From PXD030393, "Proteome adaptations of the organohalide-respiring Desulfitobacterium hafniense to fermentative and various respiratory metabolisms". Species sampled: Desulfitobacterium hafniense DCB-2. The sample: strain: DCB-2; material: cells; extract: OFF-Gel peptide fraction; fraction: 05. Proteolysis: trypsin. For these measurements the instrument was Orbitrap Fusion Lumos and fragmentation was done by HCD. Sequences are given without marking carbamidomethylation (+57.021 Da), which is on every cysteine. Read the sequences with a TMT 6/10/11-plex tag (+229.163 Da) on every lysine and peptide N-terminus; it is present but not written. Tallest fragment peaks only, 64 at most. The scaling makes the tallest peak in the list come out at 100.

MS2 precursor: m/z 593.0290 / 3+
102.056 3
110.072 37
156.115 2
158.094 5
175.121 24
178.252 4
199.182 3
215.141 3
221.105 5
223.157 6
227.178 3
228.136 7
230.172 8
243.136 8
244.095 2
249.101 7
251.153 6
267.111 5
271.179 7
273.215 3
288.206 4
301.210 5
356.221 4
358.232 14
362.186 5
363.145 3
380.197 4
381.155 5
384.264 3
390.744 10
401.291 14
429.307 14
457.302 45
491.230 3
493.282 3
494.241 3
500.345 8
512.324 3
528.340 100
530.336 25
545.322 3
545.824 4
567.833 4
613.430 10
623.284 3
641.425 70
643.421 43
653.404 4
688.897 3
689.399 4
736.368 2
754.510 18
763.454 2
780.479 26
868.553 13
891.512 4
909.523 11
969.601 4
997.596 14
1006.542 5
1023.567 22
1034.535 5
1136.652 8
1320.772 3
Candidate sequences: {"AGVALLNEHLELLR": "99%"}
Molecular formula: C77[13C]4H138N21[15N]O22; Error: +10.7 ppm; Bonds covered: 13 of 13; Species: Desulfitobacterium hafniense; Precursor neutral mass: 1776.065 Da; Residues the ladder does not order: none
Fragment matches: Imm-E (102.056); Imm-H (110.072); y1-NH3 (158.094); y1 (175.121); int. LL-CO (199.182); int. LE-CO (215.141); int. HL-CO (223.157); int. LL (227.178); int. LN (228.136); cleaved tag (230.172); int. LE (243.136); int. NE (244.095); int. EH-H2O (249.101); int. HL (251.153); int. EH (267.111); y2-NH3 (271.179); a1 (273.215); y2 (288.206); b1 (301.210); int. LEL (356.221); b2 (358.232); int. EHL-H2O (362.186); int. NEH-H2O (363.145); int. EHL (380.197); int. NEH (381.155); y3-NH3 (384.264); y6++ (390.744); y3 (401.291); a3 (429.307); b3 (457.302); int. HLEL (493.282); int. LNEH (494.241); a4 (500.345); y4-H2O (512.324); b4 (528.340); y4 (530.336); b9++ (567.833); a5 (613.430); b5 (641.425); y5 (643.421); b11++ (688.897); b11++ 13C (689.399); b6 (754.510); y6-NH3 (763.454); y6 (780.479); b7 (868.553); y7-H2O (891.512); y7 (909.523); a8 (969.601); b8 (997.596); y8-NH3 (1006.542); y8 (1023.567); y9 (1136.652); y11 (1320.772)